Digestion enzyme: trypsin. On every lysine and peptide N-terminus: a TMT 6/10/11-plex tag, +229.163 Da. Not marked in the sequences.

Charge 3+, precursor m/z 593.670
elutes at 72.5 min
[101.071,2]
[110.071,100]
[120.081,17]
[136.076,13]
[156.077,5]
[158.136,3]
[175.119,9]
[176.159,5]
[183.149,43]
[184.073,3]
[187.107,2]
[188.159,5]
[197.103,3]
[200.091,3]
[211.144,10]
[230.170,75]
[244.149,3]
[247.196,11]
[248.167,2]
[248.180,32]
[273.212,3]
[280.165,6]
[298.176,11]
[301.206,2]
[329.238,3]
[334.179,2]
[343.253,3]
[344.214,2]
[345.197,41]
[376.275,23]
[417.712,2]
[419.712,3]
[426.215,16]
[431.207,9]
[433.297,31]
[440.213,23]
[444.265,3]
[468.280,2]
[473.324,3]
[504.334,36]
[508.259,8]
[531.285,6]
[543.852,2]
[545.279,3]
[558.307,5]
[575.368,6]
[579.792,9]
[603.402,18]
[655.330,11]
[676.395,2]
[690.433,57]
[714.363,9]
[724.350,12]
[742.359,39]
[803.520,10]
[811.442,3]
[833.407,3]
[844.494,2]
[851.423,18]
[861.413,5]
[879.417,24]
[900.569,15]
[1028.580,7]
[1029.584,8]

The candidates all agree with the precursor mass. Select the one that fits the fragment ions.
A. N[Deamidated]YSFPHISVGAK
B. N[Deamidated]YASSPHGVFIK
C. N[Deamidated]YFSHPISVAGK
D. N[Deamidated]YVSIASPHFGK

C, i.e. N[Deamidated]YFSHPISVAGK.

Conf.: 0.99
Fragment assignments: 110.071 (immonium H), 120.081 (immonium F), 136.076 (immonium Y), 183.149 (internal PI-CO), 187.107 (internal SV), 211.144 (internal PI), 230.170 (whole tag), 280.165 (internal PIS-H2O), 298.176 (internal PIS), 345.197 (b1), 376.275 (y1), 431.207 (b5-H2O++), 433.297 (y2), 440.213 (b5++), 468.280 (internal PISVA), 504.334 (y3), 508.259 (b2), 545.279 (b7++), 579.792 (b8-H2O++), 603.402 (y4), 655.330 (b3), 690.433 (y5), 714.363 (a4), 724.350 (b4-H2O), 742.359 (b4), 803.520 (y6), 851.423 (a5), 861.413 (b5-H2O), 879.417 (b5), 900.569 (y7)